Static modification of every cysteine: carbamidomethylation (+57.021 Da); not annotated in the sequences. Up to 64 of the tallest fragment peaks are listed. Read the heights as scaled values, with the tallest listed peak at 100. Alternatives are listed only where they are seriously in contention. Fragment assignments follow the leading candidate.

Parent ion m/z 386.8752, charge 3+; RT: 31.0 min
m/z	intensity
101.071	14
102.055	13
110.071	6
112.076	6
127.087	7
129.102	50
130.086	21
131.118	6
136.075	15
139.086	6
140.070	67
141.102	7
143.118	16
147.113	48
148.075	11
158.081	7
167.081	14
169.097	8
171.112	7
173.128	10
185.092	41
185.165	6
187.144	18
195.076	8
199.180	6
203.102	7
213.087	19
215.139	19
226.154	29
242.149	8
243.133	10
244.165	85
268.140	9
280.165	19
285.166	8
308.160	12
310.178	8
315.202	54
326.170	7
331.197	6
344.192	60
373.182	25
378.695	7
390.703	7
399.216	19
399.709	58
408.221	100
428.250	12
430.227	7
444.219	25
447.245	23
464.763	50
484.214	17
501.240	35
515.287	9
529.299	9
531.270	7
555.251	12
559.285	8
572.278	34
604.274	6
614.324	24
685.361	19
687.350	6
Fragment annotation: y1 +K (147.113); y2 +P (244.165); y3 +A (315.202); y4 +D (430.227); y6(2+) +RT (344.192); y7(2+) +Q (408.221); y8(2+) +L (464.763); y8(3+) (310.178); y9(2+) +T (515.287); y1-H2O (129.102); y1-NH3 (130.086); y2-H2O (226.154); y7-H2O(2+) (399.216); y7-NH3(2+) (399.709); b2-H2O (213.087); b3-H2O (326.170); a1 (102.055); a2 (203.102); int. AP-CO (141.102); int. AP (169.097); int. TL-CO (187.144); int. TL (215.139); int. LQ (242.149); int. QR (285.166); int. RTD (373.182); int. RTDA (444.219); int. QRTD (501.240); immonium Q (101.071)
ID: ETLQRTDAPK (0.99)
Mods: none; Chemical formula: C48H83N15O18; Theoretical neutral mass: 1157.6041 Da; Precursor error: -0.2 ppm; Explained intensity: 62%

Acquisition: Taxon: Homo sapiens. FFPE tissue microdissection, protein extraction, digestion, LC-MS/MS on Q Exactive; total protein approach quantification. Sample details: material: colorectal tissue, microdissected cells (FFPE); clinical group: adenoma. Frag. method: HCD.